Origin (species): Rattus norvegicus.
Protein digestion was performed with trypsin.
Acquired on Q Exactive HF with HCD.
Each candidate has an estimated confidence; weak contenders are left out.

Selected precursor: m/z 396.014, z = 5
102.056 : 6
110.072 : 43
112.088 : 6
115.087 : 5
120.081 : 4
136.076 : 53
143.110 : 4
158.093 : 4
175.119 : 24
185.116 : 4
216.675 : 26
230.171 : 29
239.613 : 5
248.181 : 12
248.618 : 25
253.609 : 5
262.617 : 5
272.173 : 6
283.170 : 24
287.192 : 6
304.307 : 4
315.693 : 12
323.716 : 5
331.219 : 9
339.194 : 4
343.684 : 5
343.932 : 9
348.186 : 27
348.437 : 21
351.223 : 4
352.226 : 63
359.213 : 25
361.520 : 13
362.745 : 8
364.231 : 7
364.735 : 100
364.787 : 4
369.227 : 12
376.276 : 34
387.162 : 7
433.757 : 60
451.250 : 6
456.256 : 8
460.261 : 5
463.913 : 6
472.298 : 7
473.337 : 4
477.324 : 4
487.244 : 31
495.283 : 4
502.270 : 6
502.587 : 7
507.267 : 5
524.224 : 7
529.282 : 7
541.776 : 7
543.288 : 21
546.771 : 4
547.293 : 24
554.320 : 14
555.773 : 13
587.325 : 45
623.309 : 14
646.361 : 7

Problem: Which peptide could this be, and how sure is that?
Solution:
* [TMT6plex]-ELDDRDHYGNK[TMT6plex]R [0.99]

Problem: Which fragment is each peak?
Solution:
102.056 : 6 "imm(E)"
110.072 : 43 "imm(H)"
112.088 : 6 "imm(R-NH3)"
115.087 : 5 "unknown"
120.081 : 4 "unknown"
136.076 : 53 "imm(Y)"
143.110 : 4 "unknown"
158.093 : 4 "y1-NH3"
175.119 : 24 "y1"
185.116 : 4 "unknown"
216.675 : 26 "unknown"
230.171 : 29 "intact tag"
239.613 : 5 "unknown"
248.181 : 12 "unknown"
248.618 : 25 "unknown"
253.609 : 5 "unknown"
262.617 : 5 "unknown"
272.173 : 6 "unknown"
283.170 : 24 "unknown"
287.192 : 6 "unknown"
304.307 : 4 "unknown"
315.693 : 12 "unknown"
323.716 : 5 "y3 2+"
331.219 : 9 "a1"
339.194 : 4 "unknown"
343.684 : 5 "unknown"
343.932 : 9 "unknown"
348.186 : 27 "unknown"
348.437 : 21 "unknown"
351.223 : 4 "unknown"
352.226 : 63 "y4 2+"
359.213 : 25 "b1"
361.520 : 13 "unknown"
362.745 : 8 "unknown"
364.231 : 7 "unknown"
364.735 : 100 "unknown"
364.787 : 4 "unknown"
369.227 : 12 "unknown"
376.276 : 34 "unknown"
387.162 : 7 "int. DDR"
433.757 : 60 "y5 2+"
451.250 : 6 "unknown"
456.256 : 8 "unknown"
460.261 : 5 "unknown"
463.913 : 6 "y9 3+"
472.298 : 7 "b2"
473.337 : 4 "unknown"
477.324 : 4 "unknown"
487.244 : 31 "b6 2+"
495.283 : 4 "unknown"
502.270 : 6 "unknown"
502.587 : 7 "unknown"
507.267 : 5 "unknown"
524.224 : 7 "int. DRDH"
529.282 : 7 "unknown"
541.776 : 7 "unknown"
543.288 : 21 "unknown"
546.771 : 4 "b7-H2O 2+"
547.293 : 24 "unknown"
554.320 : 14 "unknown"
555.773 : 13 "b7 2+"
587.325 : 45 "b3"
623.309 : 14 "unknown"
646.361 : 7 "unknown"
Probable second peptide in the scan: [TMT6plex]-ETSVSSPPR/3 at m/z 396.89, with 272.173: y2 | 369.227: y3 | 456.256: y4 | 460.261: b2 | 543.288: y5 | 547.293: b3 | 646.361: b4